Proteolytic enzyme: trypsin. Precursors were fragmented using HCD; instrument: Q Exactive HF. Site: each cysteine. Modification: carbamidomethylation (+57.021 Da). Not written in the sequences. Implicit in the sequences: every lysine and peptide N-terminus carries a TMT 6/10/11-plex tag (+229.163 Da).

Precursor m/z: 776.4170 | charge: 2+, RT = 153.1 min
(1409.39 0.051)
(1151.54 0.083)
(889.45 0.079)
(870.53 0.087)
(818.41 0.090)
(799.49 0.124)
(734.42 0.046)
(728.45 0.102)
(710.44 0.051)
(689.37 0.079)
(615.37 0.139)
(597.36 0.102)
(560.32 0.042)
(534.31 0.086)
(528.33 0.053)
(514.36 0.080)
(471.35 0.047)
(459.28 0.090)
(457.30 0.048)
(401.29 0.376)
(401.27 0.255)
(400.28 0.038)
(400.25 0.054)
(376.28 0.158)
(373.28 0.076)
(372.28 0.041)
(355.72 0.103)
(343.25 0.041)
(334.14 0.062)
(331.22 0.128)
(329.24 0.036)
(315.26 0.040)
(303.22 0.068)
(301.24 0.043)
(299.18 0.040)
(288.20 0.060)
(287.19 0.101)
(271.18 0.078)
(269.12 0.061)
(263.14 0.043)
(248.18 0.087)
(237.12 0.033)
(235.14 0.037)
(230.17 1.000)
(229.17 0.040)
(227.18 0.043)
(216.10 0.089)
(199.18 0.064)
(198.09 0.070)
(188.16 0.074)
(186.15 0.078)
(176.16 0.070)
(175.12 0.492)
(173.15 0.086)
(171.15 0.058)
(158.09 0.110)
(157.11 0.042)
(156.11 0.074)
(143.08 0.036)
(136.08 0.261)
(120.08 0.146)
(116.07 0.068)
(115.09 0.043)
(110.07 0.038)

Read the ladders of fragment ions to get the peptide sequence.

Since the precursor at m/z 776.4170 has charge 2+, its neutral mass is 1550.819 Da.

Reading from the C-terminal end, the y series starts at water plus a proton (19.018):
y1 175.12: +156.10 = R
y2 288.20: +113.08 = L/I
y3 401.29: +113.09 = L/I
y(n) 734.42: +333.13 = a gap consistent with F + W, or M(+15.99) + W
Last y -> MH+ (whole peptide): 817.41 = a stretch that the mass alone does not identify

b ions read from the N-terminal end; the starting point is a proton (1.007):
b1 331.22: +330.21 = T with the terminal +229.16
b2 459.28: +128.06 = Q
b3 560.32: +101.04 = T
b4 689.37: +129.05 = E
b5 818.41: +129.04 = E
b6 889.45: +71.04 = A
b8 1151.54: +262.09 = a gap consistent with D + F, or M + M
Delta mass, final b ion to full peptide (MH+ minus water): 382.28 = a stretch that the mass alone does not identify

The steps fix TQTEEA(262.09 Da)LLR, where a mass stands for residues that they leave open. Any L could be I.

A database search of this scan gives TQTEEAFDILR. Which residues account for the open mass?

262.09 Da is FD, whose residues add up to 262.095.
The whole peptide comes to 1550.814 Da, against 1550.819 measured.

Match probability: 99%
Identified fragments: 120.08 is imm. F | 157.11 is y1-H2O | 158.09 is y1-NH3 | 175.12 is y1 | 230.17 is intact tag | 271.18 is y2-NH3 | 288.20 is y2 | 303.22 is a1 | 331.22 is b1 | 334.14 is internal AFD | 401.29 is y3 | 459.28 is b2 | 560.32 is b3 | 689.37 is b4 | 734.42 is y6 | 818.41 is b5 | 889.45 is b6 | 1151.54 is b8